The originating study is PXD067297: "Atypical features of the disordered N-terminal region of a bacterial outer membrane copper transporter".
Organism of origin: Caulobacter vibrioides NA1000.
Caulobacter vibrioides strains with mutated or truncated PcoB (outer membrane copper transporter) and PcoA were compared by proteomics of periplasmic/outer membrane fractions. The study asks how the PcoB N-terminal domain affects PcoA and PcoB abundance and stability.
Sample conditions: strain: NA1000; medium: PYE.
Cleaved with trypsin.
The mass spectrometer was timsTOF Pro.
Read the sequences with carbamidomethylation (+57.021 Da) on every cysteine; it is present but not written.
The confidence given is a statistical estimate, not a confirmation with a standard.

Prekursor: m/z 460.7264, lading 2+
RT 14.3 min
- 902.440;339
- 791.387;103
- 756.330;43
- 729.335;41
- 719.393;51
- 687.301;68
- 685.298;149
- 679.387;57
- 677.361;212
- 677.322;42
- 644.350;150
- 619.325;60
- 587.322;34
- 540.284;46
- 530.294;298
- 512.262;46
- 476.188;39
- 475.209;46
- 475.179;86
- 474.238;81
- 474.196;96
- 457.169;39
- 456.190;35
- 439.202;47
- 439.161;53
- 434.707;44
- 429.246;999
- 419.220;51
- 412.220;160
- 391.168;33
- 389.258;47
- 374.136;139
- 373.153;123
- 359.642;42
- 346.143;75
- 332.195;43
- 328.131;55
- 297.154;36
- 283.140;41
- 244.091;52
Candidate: QDFTPNAK
How sure: 98%
Runners-up: none in contention
Modifications: none; Chemical formula: C40H61N11O14; Error: -1.8 ppm; Share of listed intensity explained: 59%; Bond coverage: 4 of 7; Organism: Caulobacter vibrioides; Peptide ends: one end was not made by the enzyme; Residues whose order the peaks leave open: Q1-D2, N6-K8
Marked peaks:
- 902.440;339 "?"
- 791.387;103 "?"
- 756.330;43 "b_7-H2O+"
- 729.335;41 "?"
- 719.393;51 "?"
- 687.301;68 "?"
- 685.298;149 "b_6-H2O+"
- 679.387;57 "?"
- 677.361;212 "y_6+"
- 677.322;42 "?"
- 644.350;150 "?"
- 619.325;60 "?"
- 587.322;34 "?"
- 540.284;46 "?"
- 530.294;298 "y_5+"
- 512.262;46 "?"
- 476.188;39 "?"
- 475.209;46 "?"
- 475.179;86 "b_4-NH3+"
- 474.238;81 "?"
- 474.196;96 "b_4-H2O+"
- 457.169;39 "?"
- 456.190;35 "?"
- 439.202;47 "?"
- 439.161;53 "?"
- 434.707;44 "?"
- 429.246;999 "y_4+"
- 419.220;51 "?"
- 412.220;160 "y_4-NH3+"
- 391.168;33 "b_3+"
- 389.258;47 "?"
- 374.136;139 "b_3-NH3+"
- 373.153;123 "b_3-H2O+"
- 359.642;42 "?"
- 346.143;75 "?"
- 332.195;43 "y_3+"
- 328.131;55 "?"
- 297.154;36 "?"
- 283.140;41 "internal-PNA"
- 244.091;52 "b_2+"